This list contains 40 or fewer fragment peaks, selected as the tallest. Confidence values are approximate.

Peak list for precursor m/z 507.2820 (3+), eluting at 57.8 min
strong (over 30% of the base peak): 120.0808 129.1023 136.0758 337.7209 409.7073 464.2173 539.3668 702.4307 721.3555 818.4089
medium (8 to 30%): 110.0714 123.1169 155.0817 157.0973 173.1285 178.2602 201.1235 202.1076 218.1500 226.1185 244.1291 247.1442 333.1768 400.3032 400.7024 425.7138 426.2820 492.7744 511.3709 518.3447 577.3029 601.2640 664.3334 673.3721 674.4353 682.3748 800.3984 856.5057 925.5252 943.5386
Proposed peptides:
  GVLRIYPGSLMDKA (prob. 0.99)
Mods: none
Chemical formula: C68H114N18O19S
Intensity explained: 75%
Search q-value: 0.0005
From protein: VWFA and cache domain-containing protein 1 (CACHD1, Q5VU97)
Position in protein: 738-751
Organism: Homo sapiens
Residues whose order the peaks leave open: G1-V2, L3-R4, K13-A14
Fragment ions:
a2: 129.10
Y immonium: 136.08
int. PG: 155.08
b2: 157.10
y2-NH3: 201.12
y2: 218.15
int. DK: 244.13
y3: 333.18
y8-H2O++: 400.70
y8++: 409.71
b4: 426.28
y4: 464.22
a5: 511.37
b5: 539.37
y5: 577.30
int. PGSLMD: 601.26
y6: 664.33
y12-H2O++: 673.37
a6: 674.44
y12++: 682.37
b6: 702.43
y7: 721.36
y8-H2O: 800.40
y8: 818.41
b8: 856.51
b9-H2O: 925.53
b9: 943.54

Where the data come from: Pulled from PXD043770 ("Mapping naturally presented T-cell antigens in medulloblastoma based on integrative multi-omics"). Sample organism: Homo sapiens. Recorded for this sample: material: brain tumor tissue; clinical group: medulloblastoma; extract: HLA class II immunoprecipitation (Tü39 and L243). The workflow contained no protease digestion step. Fragmentation was carried out by HCD, with Orbitrap Fusion Lumos as the instrument.